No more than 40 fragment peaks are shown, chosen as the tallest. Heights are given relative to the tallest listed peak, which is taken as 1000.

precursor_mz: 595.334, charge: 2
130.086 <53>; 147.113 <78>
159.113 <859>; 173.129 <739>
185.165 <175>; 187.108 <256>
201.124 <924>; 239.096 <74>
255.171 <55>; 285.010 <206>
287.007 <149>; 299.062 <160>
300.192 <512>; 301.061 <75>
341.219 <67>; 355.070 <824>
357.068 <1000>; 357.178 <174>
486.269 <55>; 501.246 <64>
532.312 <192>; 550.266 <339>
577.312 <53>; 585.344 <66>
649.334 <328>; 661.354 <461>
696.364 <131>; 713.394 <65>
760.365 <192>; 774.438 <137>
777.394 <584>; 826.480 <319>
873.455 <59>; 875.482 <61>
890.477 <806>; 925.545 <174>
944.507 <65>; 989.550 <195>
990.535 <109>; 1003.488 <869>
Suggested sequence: SLVLQVM[Oxidation]QQK
Match confidence: firm
Other contenders: none in contention
Chemical formula: C51H92N14O16S
Theoretical neutral mass: 1188.6536 Da
Share of listed intensity explained: 47%
Cleavages seen: 6 of 9
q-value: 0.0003
Precursor neutral mass: 1188.653 Da
Peak identities: y1-17 (130.086) | y1 (147.113) | a2 (173.129) | b2 (201.124) | b3 (300.192) | internal-VLQ (341.219) | y4-64 (486.269) | y4 (550.266) | y5 (649.334) | y6-64 (713.394) | y6-17 (760.365) | y6 (777.394) | y7-64 (826.480) | y7-17 (873.455) | y7 (890.477) | y8-64 (925.545) | y8 (989.550)

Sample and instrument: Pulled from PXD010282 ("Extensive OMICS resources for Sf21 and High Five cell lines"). Organisms in this study: Spodoptera frugiperda and Trichoplusia ni. Digestion protease: trypsin. The software merged each recognised isotope cluster into one peak at charge 1.